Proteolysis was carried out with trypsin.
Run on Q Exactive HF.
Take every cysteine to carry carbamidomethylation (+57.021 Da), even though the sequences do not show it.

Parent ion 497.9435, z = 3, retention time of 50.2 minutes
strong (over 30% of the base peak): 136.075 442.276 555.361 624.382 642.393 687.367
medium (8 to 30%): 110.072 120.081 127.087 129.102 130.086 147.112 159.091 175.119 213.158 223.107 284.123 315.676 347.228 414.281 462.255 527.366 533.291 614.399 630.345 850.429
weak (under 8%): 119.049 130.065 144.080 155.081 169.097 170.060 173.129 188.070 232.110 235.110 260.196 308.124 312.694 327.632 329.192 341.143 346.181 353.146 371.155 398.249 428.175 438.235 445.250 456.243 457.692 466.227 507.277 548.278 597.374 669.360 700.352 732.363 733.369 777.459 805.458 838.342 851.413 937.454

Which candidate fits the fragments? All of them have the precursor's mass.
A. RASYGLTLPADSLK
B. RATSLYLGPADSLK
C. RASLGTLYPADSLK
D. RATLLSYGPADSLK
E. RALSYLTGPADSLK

Candidate D: RATLLSYGPADSLK.

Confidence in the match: 0.99
Ion assignments: int. GP-CO 127.087, y(1)-H2O 129.102, y(1)-NH3 130.086, imm(Y) 136.075, y(1) 147.112, int. GP 155.081, int. PA 169.097, y(2) 260.196, int. PAD 284.123, int. SYG 308.124, b(6)-H2O++ 312.694, y(6)++ 315.676, b(3) 329.192, int. GPAD 341.143, y(3) 347.228, int. PADS 371.155, a(4) 414.281, b(4) 442.276, y(4) 462.255, b(10)-NH3++ 507.277, a(5) 527.366, y(5) 533.291, b(5) 555.361, a(6) 614.399, b(6)-H2O 624.382, y(6) 630.345, b(6) 642.393, y(7)-H2O 669.360, y(7) 687.367, a(7) 777.459, b(7) 805.458, y(8) 850.429, y(9) 937.454